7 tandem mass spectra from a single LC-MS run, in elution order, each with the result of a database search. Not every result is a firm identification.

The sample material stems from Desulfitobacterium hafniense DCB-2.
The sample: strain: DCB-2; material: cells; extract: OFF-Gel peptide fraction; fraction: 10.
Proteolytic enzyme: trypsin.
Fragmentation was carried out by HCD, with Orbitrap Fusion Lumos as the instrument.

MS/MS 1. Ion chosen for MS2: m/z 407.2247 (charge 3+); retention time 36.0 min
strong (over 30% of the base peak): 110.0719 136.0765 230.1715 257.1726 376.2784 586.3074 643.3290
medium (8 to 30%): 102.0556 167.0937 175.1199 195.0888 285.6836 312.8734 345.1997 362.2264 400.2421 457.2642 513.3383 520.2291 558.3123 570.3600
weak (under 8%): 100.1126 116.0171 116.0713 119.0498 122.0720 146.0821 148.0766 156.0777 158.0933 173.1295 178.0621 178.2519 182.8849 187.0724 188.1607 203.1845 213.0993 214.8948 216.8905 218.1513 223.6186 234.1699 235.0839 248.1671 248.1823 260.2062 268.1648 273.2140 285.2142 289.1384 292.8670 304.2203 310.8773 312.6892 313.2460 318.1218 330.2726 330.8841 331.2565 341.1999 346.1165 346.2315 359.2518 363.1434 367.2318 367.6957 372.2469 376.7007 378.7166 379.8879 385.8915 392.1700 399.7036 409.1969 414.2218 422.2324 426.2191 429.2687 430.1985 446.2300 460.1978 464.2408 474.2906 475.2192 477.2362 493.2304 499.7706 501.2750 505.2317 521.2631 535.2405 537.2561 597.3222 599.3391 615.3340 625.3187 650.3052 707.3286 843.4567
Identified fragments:
- y1 +K(+229.16), 376.2784
- y2 +H, 513.3383
- y2^2, 257.1726
- y3 +G, 570.3600
- y3^2, 285.6836
- y5^2 +GE, 378.7166
- y6 +S, 843.4567
- y6^2, 422.2324
- b2 +(+229.16)-M(+15.99)S, 464.2408
- b3 +G, 521.2631
- b4 +E, 650.3052
- b5 +G, 707.3286
- y1-17, 359.2518
- y4-18^2, 341.1999
- b2-64, 400.2421
- b2-18, 446.2300
- b3-64, 457.2642
- b4-64, 586.3074
- b5-64, 643.3290
- precursor-64^3, 385.8915
- E immonium, 102.0556
- H immonium, 110.0719
- whole tag, 230.1715
Ranking:
1) (+229.16)-M(+15.99)SGEGHK(+229.16) (confidence 98%)
Modified residues: a TMT 6/10/11-plex tag on the N-terminus, oxidation on M1 and a TMT 6/10/11-plex tag on K7
Chemical formula: C45[13C]8H88N12[15N]2O16S
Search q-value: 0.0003
Neutral mass: 1218.652 Da

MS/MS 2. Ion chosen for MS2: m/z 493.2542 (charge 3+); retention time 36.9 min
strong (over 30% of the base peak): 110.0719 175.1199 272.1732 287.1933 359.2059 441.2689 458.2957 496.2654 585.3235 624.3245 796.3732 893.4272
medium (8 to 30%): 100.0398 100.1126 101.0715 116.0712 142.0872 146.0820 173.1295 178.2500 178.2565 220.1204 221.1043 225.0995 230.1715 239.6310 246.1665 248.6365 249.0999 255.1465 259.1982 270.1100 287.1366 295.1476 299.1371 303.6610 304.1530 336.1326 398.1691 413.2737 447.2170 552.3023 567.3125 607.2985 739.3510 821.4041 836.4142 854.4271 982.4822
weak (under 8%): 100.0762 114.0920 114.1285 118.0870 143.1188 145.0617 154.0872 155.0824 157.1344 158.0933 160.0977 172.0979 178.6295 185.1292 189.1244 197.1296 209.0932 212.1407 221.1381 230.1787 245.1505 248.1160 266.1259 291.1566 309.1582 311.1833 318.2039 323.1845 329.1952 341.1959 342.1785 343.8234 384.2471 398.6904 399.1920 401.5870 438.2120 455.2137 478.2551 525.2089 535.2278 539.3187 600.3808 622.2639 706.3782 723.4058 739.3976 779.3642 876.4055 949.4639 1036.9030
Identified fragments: -
Ranking: not identified
Neutral mass: 1476.741 Da

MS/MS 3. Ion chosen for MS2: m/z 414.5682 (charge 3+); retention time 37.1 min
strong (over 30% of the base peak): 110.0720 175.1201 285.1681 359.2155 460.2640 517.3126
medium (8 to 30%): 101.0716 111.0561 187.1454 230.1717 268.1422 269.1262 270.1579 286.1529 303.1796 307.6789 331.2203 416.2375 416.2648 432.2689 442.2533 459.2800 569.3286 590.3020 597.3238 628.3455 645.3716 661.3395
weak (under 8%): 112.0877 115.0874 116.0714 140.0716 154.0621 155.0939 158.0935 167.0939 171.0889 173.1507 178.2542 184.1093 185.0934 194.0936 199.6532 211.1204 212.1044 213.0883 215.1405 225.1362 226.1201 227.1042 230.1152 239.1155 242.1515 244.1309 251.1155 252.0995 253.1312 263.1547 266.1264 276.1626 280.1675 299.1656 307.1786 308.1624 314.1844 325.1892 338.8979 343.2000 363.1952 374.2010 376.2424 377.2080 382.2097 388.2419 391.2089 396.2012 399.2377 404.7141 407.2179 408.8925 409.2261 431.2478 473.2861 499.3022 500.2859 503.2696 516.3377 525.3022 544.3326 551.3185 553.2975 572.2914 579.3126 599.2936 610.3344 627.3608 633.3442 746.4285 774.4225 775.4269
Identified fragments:
- y1 +R, 175.1201
- y2 +Q, 303.1796
- y3 +I, 416.2648
- y4 +T, 517.3126
- y5 +Q, 645.3716
- b1 +(+229.16)-Q(+0.98), 359.2155
- b2 +T, 460.2640
- b3 +H, 597.3238
- b3^2, 299.1656
- b4^2 +Q, 363.1952
- y1-17, 158.0935
- y2-18, 285.1681
- y2-17, 286.1529
- y3-17, 399.2377
- y4-18, 499.3022
- y4-17, 500.2859
- y5-18, 627.3608
- y5-17, 628.3455
- y5-18^2, 314.1844
- b2-18, 442.2533
- b3-18, 579.3126
- b5-18^2, 404.7141
- a1, 331.2203
- a2, 432.2689
- a3, 569.3286
- precursor-17^3, 408.8925
- internal TI-28, 187.1454
- internal TH-28, 211.1204
- internal QT-18, 212.1044
- internal TI, 215.1405
- internal QT, 230.1152
- internal TH, 239.1155
- internal IQ, 242.1515
- internal HQ, 266.1264
- internal QTI-18, 325.1892
- internal QTI, 343.2000
- Q immonium, 101.0716
- H immonium, 110.0720
- R-17 immonium, 112.0877
- whole tag, 230.1717
- precursor-17^3 13C, 409.2261
Ranking:
1) (+229.16)-Q(+0.98)THQTIQR (confidence 99%)
Modified residues: a TMT 6/10/11-plex tag on the N-terminus and deamidation on Q1
Chemical formula: C49[13C]4H89N16[15N]O17
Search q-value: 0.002
Neutral mass: 1240.683 Da

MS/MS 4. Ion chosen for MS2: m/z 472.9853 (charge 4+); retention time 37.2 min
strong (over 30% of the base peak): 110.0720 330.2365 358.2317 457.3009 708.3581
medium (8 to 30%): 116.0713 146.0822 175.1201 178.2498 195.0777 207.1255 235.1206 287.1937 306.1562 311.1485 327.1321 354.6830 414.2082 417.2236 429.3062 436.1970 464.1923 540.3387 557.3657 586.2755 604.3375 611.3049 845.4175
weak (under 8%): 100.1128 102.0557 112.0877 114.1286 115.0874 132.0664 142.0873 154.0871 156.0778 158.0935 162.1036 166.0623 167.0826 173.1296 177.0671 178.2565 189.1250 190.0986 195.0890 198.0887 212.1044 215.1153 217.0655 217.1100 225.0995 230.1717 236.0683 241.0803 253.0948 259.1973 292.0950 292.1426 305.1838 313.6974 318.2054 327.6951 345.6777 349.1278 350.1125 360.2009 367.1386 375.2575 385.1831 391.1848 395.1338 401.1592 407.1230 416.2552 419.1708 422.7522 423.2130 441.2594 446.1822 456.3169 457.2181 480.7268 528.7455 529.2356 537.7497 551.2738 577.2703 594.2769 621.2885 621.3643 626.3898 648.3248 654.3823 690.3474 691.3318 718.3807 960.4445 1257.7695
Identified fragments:
- y1 +R, 175.1201
- y4 +GAG, 360.2009
- y5 +G, 417.2236
- y7 +HG, 611.3049
- y7^2, 306.1562
- y8 +P, 708.3581
- y8^2, 354.6830
- y9 +H, 845.4175
- y9^2, 423.2130
- y10 +D, 960.4445
- y10^2, 480.7268
- y11^2 +N, 537.7497
- y12^2 +P, 586.2755
- y12^3, 391.1848
- b1 +(+229.16)-G, 287.1937
- b2 +A, 358.2317
- b3 +V, 457.3009
- b4 +M(+15.99), 604.3375
- b5 +N, 718.3807
- y1-17, 158.0935
- y2-17, 215.1153
- y6-17, 457.2181
- y7-17, 594.2769
- y8-17, 691.3318
- y11-18^2, 528.7455
- y11-17^2, 529.2356
- y12-18^2, 577.2703
- b4-64, 540.3387
- b5-64, 654.3823
- a1, 259.1973
- a2, 330.2365
- a3, 429.3062
- internal HG, 195.0890
- internal HP-28, 207.1255
- internal NP, 212.1044
- internal DH-28, 225.0995
- internal HP, 235.1206
- internal DH, 253.0948
- internal PHG, 292.1426
- internal PND, 327.1321
- internal NDH, 367.1386
- internal PNDH, 464.1923
- H immonium, 110.0720
- R-17 immonium, 112.0877
- whole tag, 230.1717
Ranking:
1) (+229.16)-GAVM(+15.99)NPNDHPHGGGAGR (confidence 75%)
Neutral mass: 1887.912 Da

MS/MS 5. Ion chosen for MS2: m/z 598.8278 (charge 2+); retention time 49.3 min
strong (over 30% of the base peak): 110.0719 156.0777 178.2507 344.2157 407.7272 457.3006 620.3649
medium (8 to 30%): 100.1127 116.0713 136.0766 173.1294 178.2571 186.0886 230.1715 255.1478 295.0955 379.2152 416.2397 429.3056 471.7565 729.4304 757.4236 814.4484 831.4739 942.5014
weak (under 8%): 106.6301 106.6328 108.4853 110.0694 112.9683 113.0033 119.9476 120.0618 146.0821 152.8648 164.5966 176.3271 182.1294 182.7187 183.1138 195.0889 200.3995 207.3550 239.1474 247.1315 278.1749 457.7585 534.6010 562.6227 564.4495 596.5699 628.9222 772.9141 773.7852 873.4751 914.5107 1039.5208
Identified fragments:
- y1 +H, 156.0777
- y2 +V, 255.1478
- b1 +(+229.16)-N, 344.2157
- b2 +I, 457.3006
- b3 +Y, 620.3649
- b4 +H, 757.4236
- b4^2, 379.2152
- b5 +G, 814.4484
- b5^2, 407.7272
- b6 +Q, 942.5014
- b6^2, 471.7565
- a2, 429.3056
- a4, 729.4304
- a6, 914.5107
- internal GQ, 186.0886
- internal HG, 195.0889
- H immonium, 110.0719
- Y immonium, 136.0766
- whole tag, 230.1715
Ranking:
1) (+229.16)-NIYHGQVH (confidence 99%)
Modified residues: a TMT 6/10/11-plex tag on the N-terminus
Chemical formula: C51[13C]4H82N15[15N]O14
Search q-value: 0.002
Neutral mass: 1195.641 Da

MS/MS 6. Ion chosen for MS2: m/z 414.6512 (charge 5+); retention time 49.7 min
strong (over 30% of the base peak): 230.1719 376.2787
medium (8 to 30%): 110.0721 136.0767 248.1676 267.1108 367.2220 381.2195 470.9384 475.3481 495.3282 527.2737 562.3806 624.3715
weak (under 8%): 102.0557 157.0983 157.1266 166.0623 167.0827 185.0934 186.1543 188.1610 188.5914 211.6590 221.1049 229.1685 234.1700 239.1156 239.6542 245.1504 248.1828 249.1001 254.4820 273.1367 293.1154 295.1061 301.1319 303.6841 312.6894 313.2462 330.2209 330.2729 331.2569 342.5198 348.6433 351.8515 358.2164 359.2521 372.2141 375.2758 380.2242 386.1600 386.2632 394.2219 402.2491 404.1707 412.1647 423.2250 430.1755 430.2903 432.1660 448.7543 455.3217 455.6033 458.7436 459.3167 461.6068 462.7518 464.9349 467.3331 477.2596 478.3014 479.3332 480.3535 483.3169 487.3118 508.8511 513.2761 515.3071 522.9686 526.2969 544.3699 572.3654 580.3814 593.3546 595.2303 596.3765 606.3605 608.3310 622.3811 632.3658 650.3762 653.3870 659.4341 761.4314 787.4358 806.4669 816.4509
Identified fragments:
- y1 +K(+229.16), 376.2787
- y2 +V, 475.3481
- y3 +S, 562.3806
- y4 +P, 659.4341
- y4^2, 330.2209
- y5^2 +K(+229.16), 508.8511
- b2 +K(+229.16)H, 495.3282
- b2^2, 248.1676
- b3 +E, 624.3715
- b3^2, 312.6894
- b4 +H, 761.4314
- b4^2, 381.2195
- b4^3, 254.4820
- b5^2 +Y, 462.7518
- b6^2 +E, 527.2737
- b6^3, 351.8515
- b7^3 +K(+229.16), 470.9384
- y1-17, 359.2521
- y3-18, 544.3699
- b2-17, 478.3014
- b2-17^2, 239.6542
- b3-18, 606.3605
- b3-18^2, 303.6841
- b4-18^2, 372.2141
- a1, 330.2729
- a2, 467.3331
- a3, 596.3765
- internal PS-28, 157.0983
- internal PS-18, 167.0827
- internal PS, 185.0934
- internal HE-28, 239.1156
- internal HE-18, 249.1001
- internal HE, 267.1108
- internal HY-28, 273.1367
- internal YE, 293.1154
- internal HY, 301.1319
- internal HEH-18, 386.1600
- internal HEH, 404.1707
- internal EHY-18, 412.1647
- internal EHY, 430.1755
- internal K(+229.16)P, 455.3217
- internal EK(+229.16)-28, 459.3167
- internal EK(+229.16), 487.3118
- internal YEK(+229.16)-18, 632.3658
- internal YEK(+229.16), 650.3762
- internal HYEK(+229.16), 787.4358
- E immonium, 102.0557
- H immonium, 110.0721
- Y immonium, 136.0767
- whole tag, 230.1719
Ranking:
1) K(+229.16)HEHYEK(+229.16)PSVK(+229.16) (confidence 80%)
2) (+229.16)-KHEHYEK(+229.16)PSVK(+229.16) (confidence 15%)
Same sequence; the site is what is uncertain.
Neutral mass: 2068.220 Da

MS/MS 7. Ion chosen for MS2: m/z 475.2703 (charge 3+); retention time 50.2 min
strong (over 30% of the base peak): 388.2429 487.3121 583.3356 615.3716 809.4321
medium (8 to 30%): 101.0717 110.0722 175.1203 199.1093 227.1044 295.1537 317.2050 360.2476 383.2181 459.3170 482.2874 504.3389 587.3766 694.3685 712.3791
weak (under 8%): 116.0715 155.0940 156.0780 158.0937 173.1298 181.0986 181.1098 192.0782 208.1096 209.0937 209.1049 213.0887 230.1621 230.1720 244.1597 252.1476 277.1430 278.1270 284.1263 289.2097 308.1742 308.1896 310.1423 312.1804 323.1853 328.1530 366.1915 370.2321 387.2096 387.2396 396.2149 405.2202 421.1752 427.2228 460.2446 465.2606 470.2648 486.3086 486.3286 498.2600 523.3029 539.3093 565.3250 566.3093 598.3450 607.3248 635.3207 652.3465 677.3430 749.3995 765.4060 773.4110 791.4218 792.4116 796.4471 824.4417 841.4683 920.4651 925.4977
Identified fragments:
- y1 +R, 175.1203
- y2 +H, 312.1804
- y3 +A, 383.2181
- y4 +V, 482.2874
- y5 +T, 583.3356
- y6 +E, 712.3791
- y7 +P, 809.4321
- y7^2, 405.2202
- b1 +(+229.16)-S, 317.2050
- b2 +A, 388.2429
- b3 +V, 487.3121
- b4 +Q, 615.3716
- b6 +PE, 841.4683
- y1-17, 158.0937
- y2-17, 295.1537
- y3-17, 366.1915
- y4-17, 465.2606
- y5-18, 565.3250
- y5-17, 566.3093
- y6-18, 694.3685
- y7-18, 791.4218
- y7-17, 792.4116
- y7-18^2, 396.2149
- y8-17, 920.4651
- y8-18^2, 460.2446
- b2-18, 370.2321
- b4-17, 598.3450
- b6-17, 824.4417
- b7-17, 925.4977
- a1, 289.2097
- a2, 360.2476
- a3, 459.3170
- a4, 587.3766
- internal AH-28, 181.1098
- internal PE-28, 199.1093
- internal PE-18, 209.0937
- internal AH, 209.1049
- internal PE, 227.1044
- internal VAH, 308.1742
- internal PET-18, 310.1423
- internal PET, 328.1530
- internal PETV, 427.2228
- internal PETVA, 498.2600
- internal PETVAH, 635.3207
- Q immonium, 101.0717
- H immonium, 110.0722
- whole tag, 230.1720
Ranking:
1) (+229.16)-SAVQPETVAHR (confidence 99%)
Modified residues: a TMT 6/10/11-plex tag on the N-terminus
Chemical formula: C58[13C]4H103N18[15N]O19
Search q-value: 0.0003
Neutral mass: 1422.789 Da